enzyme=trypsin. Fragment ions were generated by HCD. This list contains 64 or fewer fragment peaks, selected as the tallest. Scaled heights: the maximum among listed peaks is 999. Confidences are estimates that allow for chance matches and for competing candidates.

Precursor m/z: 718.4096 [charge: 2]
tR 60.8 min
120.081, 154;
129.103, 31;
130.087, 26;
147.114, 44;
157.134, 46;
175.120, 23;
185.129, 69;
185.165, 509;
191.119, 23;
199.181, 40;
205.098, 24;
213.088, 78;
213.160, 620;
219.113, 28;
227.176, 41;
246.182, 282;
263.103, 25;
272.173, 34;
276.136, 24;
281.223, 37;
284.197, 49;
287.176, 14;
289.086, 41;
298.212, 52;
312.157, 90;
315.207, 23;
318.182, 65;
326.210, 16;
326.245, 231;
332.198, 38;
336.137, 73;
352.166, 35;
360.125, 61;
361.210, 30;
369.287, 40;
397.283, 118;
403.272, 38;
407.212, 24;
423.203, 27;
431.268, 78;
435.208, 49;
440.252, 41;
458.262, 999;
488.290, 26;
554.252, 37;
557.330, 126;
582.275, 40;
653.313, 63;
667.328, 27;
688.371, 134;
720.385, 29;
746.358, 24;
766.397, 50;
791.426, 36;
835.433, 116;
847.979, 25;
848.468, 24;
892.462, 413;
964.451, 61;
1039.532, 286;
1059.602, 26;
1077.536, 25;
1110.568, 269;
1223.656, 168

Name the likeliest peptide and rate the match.
VIIAFGFMVPDVK (0.99)

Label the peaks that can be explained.
y1 at 147.114; y2 at 246.182; y3 at 361.210; y4 at 458.262; y5 at 557.330; y6 at 688.371; y7 at 835.433; y8 at 892.462; y9 at 1039.532; y10 at 1110.568; y11 at 1223.656; b2 at 213.160; b3 at 326.245; b4 at 397.283; y1-18 at 129.103; y1-17 at 130.087; y4-18 at 440.252; a2 at 185.165; a4 at 369.287; internal IA-28 at 157.134; internal IA at 185.129; internal AF-28 at 191.119; internal II-28 at 199.181; internal FG at 205.098; internal PD at 213.088; internal AF at 219.113; internal II at 227.176; internal AFG at 276.136; internal IIA at 298.212; internal VPD at 312.157; internal IAF at 332.198; internal GFM at 336.137; internal FGF at 352.166; internal AFGF at 423.203; internal GFMV at 435.208; immonium F at 120.081

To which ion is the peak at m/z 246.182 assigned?
m/z 246.182 is due to y2, that is, the last 2 residues (VK), charge 1+.

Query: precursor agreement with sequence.
Calc. m/z 718.4045, error +7.1 ppm.